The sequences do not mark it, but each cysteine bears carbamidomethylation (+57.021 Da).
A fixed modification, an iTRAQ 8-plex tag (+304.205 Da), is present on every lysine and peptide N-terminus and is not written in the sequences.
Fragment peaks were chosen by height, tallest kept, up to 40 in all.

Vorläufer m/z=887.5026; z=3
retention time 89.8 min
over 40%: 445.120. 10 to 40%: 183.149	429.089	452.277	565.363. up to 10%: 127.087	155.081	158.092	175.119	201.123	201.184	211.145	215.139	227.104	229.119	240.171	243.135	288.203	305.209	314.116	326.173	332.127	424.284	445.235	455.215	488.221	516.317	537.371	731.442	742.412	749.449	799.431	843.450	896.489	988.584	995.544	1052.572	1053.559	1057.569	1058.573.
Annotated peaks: b2 = 565.363; b1 = 452.277; y2 = 288.203; y1 = 175.119; y6 = 742.412; b7 = 1052.572; b5 = 896.489; a1 = 424.284; a2 = 537.371; int PEV = 326.173; cleaved tag = 305.209; int PSM(+15.99) = 332.127; y4 = 516.317; int PSM(+15.99)VG = 488.221; int PSM(+15.99)-H2O = 314.116; y1-NH3 = 158.092; b7 13C = 1053.559; b4 = 749.449; y7 = 843.450; y9 13C = 1058.573; int PEVE = 455.215; y9 = 1057.569; b7-CH4SO = 988.584; b4-H2O = 731.442; b6 = 995.544
Best candidate: FIPSM(+15.99)VGPILEVTLTPEVELR
Probability: 99%
Other candidates: -
Molecular formula: C115[13C]7H202N27[15N]O35S; Matched intensity: 44%; Backbone bonds with an ion: 12 of 20; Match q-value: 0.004; Order taken from the database: P3-S4, P8-V12, T13-L14, P16-E17, V18-E19

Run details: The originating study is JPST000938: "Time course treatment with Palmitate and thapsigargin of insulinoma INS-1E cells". The sample under study is from Rattus rattus. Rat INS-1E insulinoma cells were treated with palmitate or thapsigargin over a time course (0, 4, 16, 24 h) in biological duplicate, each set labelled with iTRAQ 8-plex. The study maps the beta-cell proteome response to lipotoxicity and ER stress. Sample conditions: material: INS-1E insulinoma cells; strain: INS-1E. Enzymatic digestion was performed using trypsin. The fragmentation method was HCD, and the measurements were made on LTQ Orbitrap Velos.